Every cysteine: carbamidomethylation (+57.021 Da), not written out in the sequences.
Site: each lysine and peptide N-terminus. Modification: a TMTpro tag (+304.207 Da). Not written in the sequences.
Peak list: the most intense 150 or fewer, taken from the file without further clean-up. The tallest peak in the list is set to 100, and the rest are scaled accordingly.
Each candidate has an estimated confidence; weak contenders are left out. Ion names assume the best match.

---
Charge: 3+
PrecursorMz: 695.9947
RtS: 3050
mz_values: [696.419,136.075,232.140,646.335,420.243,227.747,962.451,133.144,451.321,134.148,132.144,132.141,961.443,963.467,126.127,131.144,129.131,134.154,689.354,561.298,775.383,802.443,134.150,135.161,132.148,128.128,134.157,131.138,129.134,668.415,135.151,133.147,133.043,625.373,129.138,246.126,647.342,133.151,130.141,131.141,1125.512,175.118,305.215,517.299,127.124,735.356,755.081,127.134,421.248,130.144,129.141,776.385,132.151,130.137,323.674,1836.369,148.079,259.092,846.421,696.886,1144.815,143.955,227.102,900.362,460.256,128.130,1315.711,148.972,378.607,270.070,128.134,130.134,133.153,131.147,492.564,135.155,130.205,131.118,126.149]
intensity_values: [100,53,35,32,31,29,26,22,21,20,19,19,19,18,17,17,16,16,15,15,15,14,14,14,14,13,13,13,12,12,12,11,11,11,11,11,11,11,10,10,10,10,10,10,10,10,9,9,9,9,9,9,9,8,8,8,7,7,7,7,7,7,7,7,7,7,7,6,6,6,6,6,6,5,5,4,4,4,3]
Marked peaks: 136.08 is imm(Y), 232.14 is y2, 646.34 is b3, 420.24 is b1, 133.14 is reporter, 134.15 is reporter, 132.14 is reporter, 132.14 is reporter, 961.44 is b6, 126.13 is reporter, 131.14 is reporter, 129.13 is reporter, 134.15 is reporter, 689.35 is y6, 561.30 is y5, 775.38 is b4, 802.44 is y7, 134.15 is reporter, 135.16 is reporter, 132.15 is reporter, 128.13 is reporter, 134.16 is reporter, 131.14 is reporter, 129.13 is reporter, 135.15 is reporter, 133.15 is reporter, 133.04 is imm(C(cam)), 129.14 is reporter, 647.34 is b3 iso1, 133.15 is reporter, 130.14 is reporter, 131.14 is reporter, 175.12 is y1, 305.22 is tag ion, 517.30 is b2, 127.12 is reporter, 127.13 is reporter, 421.25 is b1 iso1, 130.14 is reporter, 129.14 is reporter, 776.39 is b4 iso1, 132.15 is reporter, 130.14 is reporter, 259.09 is internal-EE, 846.42 is b5, 227.10 is internal-PE, 460.26 is y4, 128.13 is reporter, 128.13 is reporter, 130.13 is reporter, 133.15 is reporter, 131.15 is reporter, 135.16 is reporter
Best match: DPEEADYCIQTLDGR - 99%
Elemental formula: C81[13C]7H137N21[15N]2O33S; Theoretical neutral mass: 2084.9645 Da; Mass error: -1.1 ppm; Explained intensity: 67%; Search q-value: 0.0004; Protein match: 17S U2 SnRNP complex component HTATSF1 (HTATSF1, O43719); Protein's organism: Homo sapiens; Residues whose order the peaks leave open: Y7-C8, L12-D13

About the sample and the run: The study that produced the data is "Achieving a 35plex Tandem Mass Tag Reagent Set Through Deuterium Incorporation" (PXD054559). The sample analysed here came from Homo sapiens. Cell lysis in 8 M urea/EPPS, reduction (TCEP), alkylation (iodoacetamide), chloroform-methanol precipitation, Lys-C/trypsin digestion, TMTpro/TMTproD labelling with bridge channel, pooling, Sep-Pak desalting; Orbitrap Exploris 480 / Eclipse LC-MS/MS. Experimental condition: material: cells. The peptides result from digestion with trypsin. Fragmentation type: HCD.